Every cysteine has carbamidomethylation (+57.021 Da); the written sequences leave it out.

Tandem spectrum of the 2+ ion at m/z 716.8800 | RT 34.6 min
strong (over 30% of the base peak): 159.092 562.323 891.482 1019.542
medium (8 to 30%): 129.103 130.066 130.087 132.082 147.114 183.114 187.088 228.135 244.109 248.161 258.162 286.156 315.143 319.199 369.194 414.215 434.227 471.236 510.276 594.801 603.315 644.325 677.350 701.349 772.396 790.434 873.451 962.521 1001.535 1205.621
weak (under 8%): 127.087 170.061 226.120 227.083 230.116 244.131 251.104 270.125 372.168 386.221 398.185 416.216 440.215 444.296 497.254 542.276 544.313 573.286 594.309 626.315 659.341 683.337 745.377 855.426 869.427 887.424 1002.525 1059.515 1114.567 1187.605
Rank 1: GAVWGATLN(deam)KDATK - 99%
Modifications: deamidation on N9 | Elemental formula: C63H101N17O21 | Organism: Homo sapiens | Neutral mass: 1431.745 Da | Order taken from the database: G1-V3
Explained peaks: 129.103 -> y1-H2O+; 130.087 -> y1-NH3+; 147.114 -> y1+; 159.092 -> W immonium; 228.135 -> b3+; 230.116 -> internal-GAT; 244.109 -> internal-WG; 244.131 -> internal-N(deam)K; 248.161 -> y2+; 258.162 -> internal-VW-CO; 286.156 -> internal-VW; 319.199 -> y3+; 386.221 -> a4+; 414.215 -> b4+; 416.216 -> y4-H2O+; 434.227 -> y4+; 471.236 -> b5+; 510.276 -> y10++; 542.276 -> b6+; 544.313 -> y5-H2O+; 562.323 -> y5+; 594.309 -> y11-H2O++; 594.801 -> y11-NH3++; 603.315 -> y11++; 659.341 -> y6-H2O+; 677.350 -> y6+; 790.434 -> y7+; 891.482 -> y8+; 962.521 -> y9+; 1001.535 -> y10-H2O+; 1002.525 -> y10-NH3+; 1019.542 -> y10+; 1114.567 -> b11+; 1187.605 -> y11-H2O+; 1205.621 -> y11+

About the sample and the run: The sample originates from Homo sapiens. Peptides were generated by digestion with trypsin. These are HCD spectra.